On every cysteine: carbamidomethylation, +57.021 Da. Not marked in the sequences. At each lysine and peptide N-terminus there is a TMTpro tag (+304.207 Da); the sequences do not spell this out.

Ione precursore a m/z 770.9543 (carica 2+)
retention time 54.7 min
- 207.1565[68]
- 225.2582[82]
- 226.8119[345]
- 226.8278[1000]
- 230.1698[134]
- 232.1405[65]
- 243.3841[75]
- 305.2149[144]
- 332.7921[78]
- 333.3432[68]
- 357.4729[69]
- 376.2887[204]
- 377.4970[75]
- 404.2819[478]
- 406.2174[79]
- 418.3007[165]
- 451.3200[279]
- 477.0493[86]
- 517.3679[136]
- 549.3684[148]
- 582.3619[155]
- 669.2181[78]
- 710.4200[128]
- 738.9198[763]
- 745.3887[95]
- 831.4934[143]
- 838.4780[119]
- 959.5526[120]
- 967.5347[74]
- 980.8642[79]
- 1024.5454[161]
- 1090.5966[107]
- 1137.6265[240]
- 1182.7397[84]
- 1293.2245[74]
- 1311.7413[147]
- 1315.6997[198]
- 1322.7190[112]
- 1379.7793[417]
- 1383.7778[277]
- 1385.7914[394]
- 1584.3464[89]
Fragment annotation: b1 (404.2819), y1 (451.3200), y7 (1137.6265), a1 (376.2887), y6 (1024.5454), y2 (582.3619), cleaved tag (305.2149), b5 (831.4934), b2 (517.3679), y3 (710.4200), b6 (959.5526), y4 (838.4780), b7 (1090.5966), y5 (967.5347)
Proposed sequence: VIGEQQMK
Est. probability: 99%
PTMs: only the fixed ones
Theoretical neutral mass: 1539.8940 Da
Bond coverage: 7 of 7
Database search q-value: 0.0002

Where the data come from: Enzymatic digestion was performed using trypsin. Measurements were performed with Orbitrap Fusion Lumos as the instrument.